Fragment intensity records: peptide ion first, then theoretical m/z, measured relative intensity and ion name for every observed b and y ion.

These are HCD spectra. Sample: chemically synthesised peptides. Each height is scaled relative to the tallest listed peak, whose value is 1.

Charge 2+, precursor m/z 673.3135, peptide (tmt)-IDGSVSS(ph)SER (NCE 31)
(175.1190, 1.000) <y(1)>; (304.1616, 0.080) <y(2)>; (343.2543, 0.280) <b(1)>; (391.1936, 0.260) <y(3)>; (458.2812, 0.690) <b(2)>
(515.3027, 0.060) <b(3)>; (602.3347, 0.310) <b(4)>; (701.4031, 0.460) <b(5)>; (788.4351, 0.060) <b(6)>

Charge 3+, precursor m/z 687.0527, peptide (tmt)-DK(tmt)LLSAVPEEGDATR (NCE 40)
(175.1190, 0.350) <y(1)>; (276.1666, 0.050) <y(2)>; (345.1971, 0.190) <b(1)>; (347.2037, 0.700) <y(3)>; (351.7312, 0.200) <b(2)^2>
(408.2732, 0.330) <b(3)^2>; (437.6987, 0.100) <y(8)^2>; (462.2307, 0.030) <y(4)>; (464.8152, 0.460) <b(4)^2>; (508.3312, 1.000) <b(5)^2>
(519.2521, 0.260) <y(5)>; (543.8498, 0.940) <b(6)^2>; (593.3840, 0.360) <b(7)^2>; (648.2947, 0.250) <y(6)>; (702.4550, 0.040) <b(2)>
(706.4317, 0.020) <b(9)^2>; (777.3373, 0.120) <y(7)>; (815.5391, 0.050) <b(3)>; (856.9772, 0.020) <b(12)^2>; (857.9805, 0.050) <y(14)^2>
(874.3901, 0.550) <y(8)>; (928.6232, 0.050) <b(4)>; (943.0196, 0.010) <b(14)^2>; (973.4585, 0.050) <y(9)>; (1015.6552, 0.070) <b(5)>
(1044.4956, 0.040) <y(10)>; (1086.6923, 0.080) <b(6)>; (1131.5277, 0.090) <y(11)>; (1185.7607, 0.040) <b(7)>; (1244.6117, 0.030) <y(12)>
(1357.6958, 0.020) <y(13)>

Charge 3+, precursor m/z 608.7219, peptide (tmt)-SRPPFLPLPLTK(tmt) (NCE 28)
(344.2338, 0.580) <y(4)^2>; (376.2757, 0.080) <y(1)>; (407.7423, 0.050) <b(5)^2>; (449.3022, 0.080) <y(6)^2>; (464.2843, 0.250) <b(6)^2>
(473.3033, 0.040) <b(2)>; (477.3234, 0.210) <y(2)>; (505.8442, 0.020) <y(7)^2>; (512.8107, 0.190) <b(7)^2>; (569.3527, 1.000) <b(8)^2>
(570.3561, 0.090) <b(3)>; (590.4075, 0.090) <y(3)>; (617.8791, 0.050) <b(9)^2>; (674.4211, 0.090) <b(10)^2>; (676.4312, 0.050) <y(10)^2>
(687.4603, 0.630) <y(4)>; (724.9450, 0.040) <b(11)^2>; (800.5443, 0.040) <y(5)>; (897.5970, 0.100) <y(6)>; (927.5613, 0.070) <b(6)>
(1137.6982, 0.100) <b(8)>

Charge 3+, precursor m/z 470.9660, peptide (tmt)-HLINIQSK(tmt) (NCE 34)
(184.1182, 0.050) <b(1)^2>; (232.1575, 0.030) <y(2)^2>; (240.6602, 0.090) <b(2)^2>; (297.2023, 0.110) <b(3)^2>; (354.2237, 0.420) <b(4)^2>
(367.2291, 1.000) <b(1)>; (376.2757, 0.390) <y(1)>; (410.7657, 0.050) <b(5)^2>; (463.3078, 0.960) <y(2)>; (466.2923, 0.010) <y(6)^2>
(480.3132, 0.990) <b(2)>; (591.3663, 0.520) <y(3)>; (593.3973, 0.350) <b(3)>; (704.4504, 0.100) <y(4)>; (707.4402, 0.630) <b(4)>
(818.4933, 0.040) <y(5)>; (820.5242, 0.060) <b(5)>

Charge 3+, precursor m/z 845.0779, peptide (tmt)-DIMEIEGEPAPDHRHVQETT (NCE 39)
(120.0655, 0.050) <y(1)>; (221.1132, 0.040) <y(2)>; (345.1971, 0.390) <b(1)>; (435.7250, 0.070) <y(7)^2>; (458.2812, 0.330) <b(2)>
(504.2545, 0.020) <y(8)^2>; (577.2828, 0.030) <y(5)>; (589.3217, 0.410) <b(3)>; (610.2944, 0.030) <y(10)^2>; (694.3393, 0.030) <y(12)^2>
(714.3417, 0.030) <y(6)>; (718.3643, 1.000) <b(4)>; (831.4484, 0.260) <b(5)>; (870.4428, 0.070) <y(7)>; (910.4459, 0.020) <b(14)^2>
(960.4910, 0.150) <b(6)>; (1007.5017, 0.210) <y(8)>; (1017.5124, 0.130) <b(7)>; (1122.5287, 0.020) <y(9)>; (1146.5551, 0.100) <b(8)>
(1219.5814, 0.060) <y(10)>; (1290.6185, 0.020) <y(11)>; (1387.6713, 0.040) <y(12)>

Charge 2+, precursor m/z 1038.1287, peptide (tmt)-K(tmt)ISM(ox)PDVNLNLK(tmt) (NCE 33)
(376.2757, 1.000) <y(1)>; (489.3598, 0.353) <y(2)>; (573.8333, 0.059) <b(6)^2>; (587.4281, 0.941) <b(1)>; (603.4027, 0.412) <y(3)>
(680.3890, 0.118) <b(8)^2>; (700.5121, 0.471) <b(2)>; (716.4868, 0.177) <y(4)>; (736.9310, 0.059) <b(9)^2>; (787.5442, 0.353) <b(3)>
(793.9525, 0.177) <b(10)^2>; (830.5297, 0.294) <y(5)>; (850.4945, 0.059) <b(11)^2>; (929.5981, 0.706) <y(6)>; (934.5796, 0.235) <b(4)>
(1141.6779, 0.529) <y(8)>; (1146.6593, 0.235) <b(6)>; (1359.7706, 0.059) <b(8)>; (1375.7452, 0.059) <y(10)>

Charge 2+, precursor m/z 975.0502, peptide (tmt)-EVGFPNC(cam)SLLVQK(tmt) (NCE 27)
(359.2128, 0.250) <b(1)>; (376.2757, 0.250) <y(1)>; (458.2812, 0.500) <b(2)>; (504.3343, 0.500) <y(2)>; (662.3711, 1.000) <b(4)>
(1287.7292, 0.500) <y(9)>

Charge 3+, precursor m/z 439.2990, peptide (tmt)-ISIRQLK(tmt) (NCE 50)
(343.2543, 0.730) <b(1)>; (350.2394, 0.090) <b(4)^2>; (376.2757, 0.520) <y(1)>; (414.2687, 0.020) <b(5)^2>; (430.2863, 1.000) <b(2)>
(487.3214, 0.020) <y(6)^2>; (489.3598, 0.190) <y(2)>; (543.3704, 0.160) <b(3)>; (617.4184, 0.070) <y(3)>; (699.4715, 0.060) <b(4)>

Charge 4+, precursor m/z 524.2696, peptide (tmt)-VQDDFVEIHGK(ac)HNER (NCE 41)
(175.1190, 0.240) <y(1)>; (278.1353, 0.040) <y(4)^2>; (304.1616, 0.070) <y(2)>; (329.2386, 0.660) <b(1)>; (363.1881, 0.040) <y(5)^2>
(391.6988, 0.070) <y(6)^2>; (418.2045, 0.160) <y(3)>; (457.2972, 0.410) <b(2)>; (460.2283, 0.630) <y(7)^2>; (508.2514, 0.020) <y(12)^3>
(516.7703, 0.080) <y(8)^2>; (555.2634, 0.280) <y(4)>; (572.3242, 0.410) <b(3)>; (581.2916, 0.060) <y(9)^2>; (630.8258, 0.060) <y(10)^2>
(687.3511, 1.000) <b(4)>; (725.3689, 0.140) <y(5)>; (782.3904, 0.800) <y(6)>; (834.4195, 0.140) <b(5)>; (919.4493, 0.190) <y(7)>
(933.4879, 0.020) <b(6)>; (1032.5333, 0.030) <y(8)>

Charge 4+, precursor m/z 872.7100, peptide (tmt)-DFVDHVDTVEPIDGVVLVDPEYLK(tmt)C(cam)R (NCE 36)
(175.1190, 0.070) <y(1)>; (335.1496, 0.020) <y(2)>; (345.1971, 0.050) <b(1)>; (422.2136, 0.600) <b(5)^2>; (471.7478, 0.180) <b(6)^2>
(484.7811, 0.050) <y(5)^2>; (492.2656, 0.050) <b(2)>; (529.2612, 0.640) <b(7)^2>; (579.7851, 0.310) <b(8)^2>; (591.3340, 0.070) <b(3)>
(597.8287, 1.000) <y(7)^2>; (629.3193, 0.070) <b(9)^2>; (655.3422, 0.050) <y(8)^2>; (693.8406, 0.230) <b(10)^2>; (701.3887, 0.010) <y(16)^3>
(704.8765, 0.050) <y(9)^2>; (706.3609, 0.580) <b(4)>; (742.3669, 0.050) <b(11)^2>; (761.4185, 0.120) <y(10)^2>; (798.9090, 0.010) <b(12)^2>
(805.4916, 0.030) <y(4)>; (810.9527, 0.140) <y(11)^2>; (843.4199, 0.210) <b(5)>; (860.4869, 0.050) <y(12)^2>; (884.9332, 0.050) <b(14)^2>
(888.9976, 0.150) <y(13)^2>; (934.4674, 0.030) <b(15)^2>; (942.4882, 0.070) <b(6)>; (946.5111, 0.140) <y(14)^2>; (968.5549, 0.040) <y(5)>
(1003.0531, 0.040) <y(15)^2>; (1040.5436, 0.030) <b(17)^2>; (1051.5795, 0.250) <y(16)^2>; (1057.5151, 0.080) <b(7)>; (1097.5975, 0.020) <y(6)>
(1116.1008, 0.040) <y(17)^2>; (1158.5629, 0.030) <b(8)>; (1165.6350, 0.020) <y(18)^2>; (1194.6503, 0.660) <y(7)>; (1257.6312, 0.030) <b(9)>
(1273.6724, 0.010) <y(20)^2>; (1309.6772, 0.190) <y(8)>; (1386.6738, 0.080) <b(10)>; (1408.7456, 0.110) <y(9)>; (1521.8297, 0.100) <y(10)>
(1620.8981, 0.070) <y(11)>; (1776.9879, 0.010) <y(13)>; (1892.0149, 0.010) <y(14)>

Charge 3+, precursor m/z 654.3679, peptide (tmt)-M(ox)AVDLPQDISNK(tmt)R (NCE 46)
(175.1190, 0.733) <y(1)>; (266.6920, 0.067) <y(2)^2>; (323.7135, 0.067) <y(3)^2>; (367.2296, 0.100) <y(4)^2>; (377.2056, 0.167) <b(1)>
(423.7716, 1.000) <y(5)^2>; (448.2427, 0.167) <b(2)>; (481.2850, 0.067) <y(6)^2>; (532.3768, 0.067) <y(2)>; (545.3143, 0.067) <y(7)^2>
(547.3112, 0.067) <b(3)>; (593.8407, 0.633) <y(8)^2>; (646.4198, 0.067) <y(3)>; (650.3828, 0.300) <y(9)^2>; (662.3381, 0.333) <b(4)>
(733.4518, 0.233) <y(4)>; (775.4221, 0.067) <b(5)>; (846.5359, 0.433) <y(5)>; (961.5628, 0.167) <y(6)>; (1089.6213, 0.100) <y(7)>
(1186.6742, 0.467) <y(8)>; (1299.7582, 0.067) <y(9)>; (1414.7852, 0.067) <y(10)>

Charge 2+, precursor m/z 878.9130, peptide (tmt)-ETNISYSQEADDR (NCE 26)
(175.1190, 0.470) <y(1)>; (290.1459, 1.000) <y(2)>; (359.2128, 0.160) <b(1)>; (460.2605, 0.050) <b(2)>; (476.2100, 0.150) <y(4)>
(574.3034, 0.060) <b(3)>; (687.3875, 0.070) <b(4)>; (774.4195, 0.060) <b(5)>; (820.3431, 0.060) <y(7)>; (937.4828, 0.110) <b(6)>
(983.4065, 0.050) <y(8)>; (1070.4385, 0.250) <y(9)>; (1281.6160, 0.170) <b(9)>; (1398.6132, 0.160) <y(12)>; (1467.6801, 0.720) <b(11)>
(1582.7070, 0.460) <b(12)>